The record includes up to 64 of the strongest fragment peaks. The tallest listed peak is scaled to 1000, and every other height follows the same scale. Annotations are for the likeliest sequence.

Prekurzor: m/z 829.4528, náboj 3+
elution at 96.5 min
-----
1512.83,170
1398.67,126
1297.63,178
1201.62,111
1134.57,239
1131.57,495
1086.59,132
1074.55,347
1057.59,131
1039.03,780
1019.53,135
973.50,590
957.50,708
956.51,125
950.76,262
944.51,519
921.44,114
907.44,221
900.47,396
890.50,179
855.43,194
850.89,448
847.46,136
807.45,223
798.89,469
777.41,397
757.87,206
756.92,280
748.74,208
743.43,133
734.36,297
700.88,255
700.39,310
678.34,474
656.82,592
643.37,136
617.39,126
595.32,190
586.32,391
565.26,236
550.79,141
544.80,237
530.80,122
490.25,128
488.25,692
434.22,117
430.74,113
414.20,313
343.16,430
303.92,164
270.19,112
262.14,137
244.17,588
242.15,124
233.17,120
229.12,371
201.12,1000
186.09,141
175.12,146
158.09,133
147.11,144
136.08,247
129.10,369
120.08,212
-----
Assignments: 147.11 -> y1, 244.17 -> y2, 973.50 -> y9, 1086.59 -> y10, 1201.62 -> y11, 748.74 -> y22 3+, 847.46 -> b8, 643.37 -> b13 2+, 700.88 -> b14 2+, 956.51 -> b19 2+, 129.10 -> y1-H2O
Interpretation: LEGPHLSLKGPGVDLPSVDLSMPK
Reliability: probable
Lower-ranked matches: n/a
Molecular formula: C111H184N28O34S
Calculated mass: 2485.3250 Da
Mass error: +4.6 ppm
Matched intensity: 16%
Bonds covered: 8 of 23
Source protein: AHNAK nucleoprotein (Ahnak, E9Q616)
Measured neutral mass: 2485.337 Da
Likely co-fragmented peptide: RIPIHNEDITYDELVLMMQR, charge 3, m/z 829.42; its peaks: 175.12 -> y1, 270.19 -> b2, 434.22 -> y3, 565.26 -> y4, 617.39 -> b5, 678.34 -> y5, 777.41 -> y6, 890.50 -> y7, 1019.53 -> y8, 1134.57 -> y9, 1297.63 -> y10, 1398.67 -> y11

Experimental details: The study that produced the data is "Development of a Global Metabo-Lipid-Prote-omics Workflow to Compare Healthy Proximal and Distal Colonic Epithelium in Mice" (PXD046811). Taxon: Mus musculus. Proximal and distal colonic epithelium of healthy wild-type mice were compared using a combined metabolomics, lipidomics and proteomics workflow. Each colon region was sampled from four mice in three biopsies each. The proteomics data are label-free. Experimental condition: genotype: wild type; health: healthy. Digested with trypsin. Data were collected with HCD fragmentation on Q Exactive HF-X.